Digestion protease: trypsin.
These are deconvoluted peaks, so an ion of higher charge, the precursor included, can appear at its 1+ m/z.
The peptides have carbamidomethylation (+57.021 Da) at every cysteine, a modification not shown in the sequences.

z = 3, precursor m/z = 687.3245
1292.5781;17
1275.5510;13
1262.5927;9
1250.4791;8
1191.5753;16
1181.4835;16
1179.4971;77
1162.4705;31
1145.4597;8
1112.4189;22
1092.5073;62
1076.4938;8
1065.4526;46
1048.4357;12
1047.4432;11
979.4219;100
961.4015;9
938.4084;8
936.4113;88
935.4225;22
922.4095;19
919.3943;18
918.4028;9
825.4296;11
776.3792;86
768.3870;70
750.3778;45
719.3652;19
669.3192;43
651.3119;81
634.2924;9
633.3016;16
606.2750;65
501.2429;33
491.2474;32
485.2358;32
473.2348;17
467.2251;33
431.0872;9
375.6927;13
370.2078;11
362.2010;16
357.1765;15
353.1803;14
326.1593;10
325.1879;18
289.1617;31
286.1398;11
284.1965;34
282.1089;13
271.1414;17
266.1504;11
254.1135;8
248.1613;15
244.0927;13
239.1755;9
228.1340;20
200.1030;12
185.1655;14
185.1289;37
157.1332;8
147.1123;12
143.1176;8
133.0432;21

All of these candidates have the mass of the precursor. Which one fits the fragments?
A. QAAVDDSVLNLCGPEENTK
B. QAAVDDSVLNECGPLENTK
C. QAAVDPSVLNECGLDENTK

It's C: QAAVDPSVLNECGLDENTK.

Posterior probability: 99%
Matched peaks:
133.0432: immonium C(cam)
147.1123: y1+
200.1030: b2+
228.1340: int(LN)
244.0927: int(NE)
248.1613: y2+
254.1135: b3-NH3+
271.1414: b3+
286.1398: int(AVD)
353.1803: b4-NH3+
357.1765: int(LNE)
362.2010: y3+
370.2078: b4+
467.2251: b5-H2O+
473.2348: y4-H2O+
485.2358: b5+
491.2474: y4+
606.2750: y5+
651.3119: b7-H2O+
669.3192: b7+
719.3652: y6+
750.3778: b8-H2O+
768.3870: b8+
776.3792: y7+
918.4028: y8-H2O+
919.3943: y8-NH3+
922.4095: y17-NH3++
936.4113: y8+
1047.4432: y9-H2O+
1048.4357: y9-NH3+
1065.4526: y9+
1162.4705: y10-NH3+
1179.4971: y10+
1275.5510: y11-NH3+
1292.5781: y11+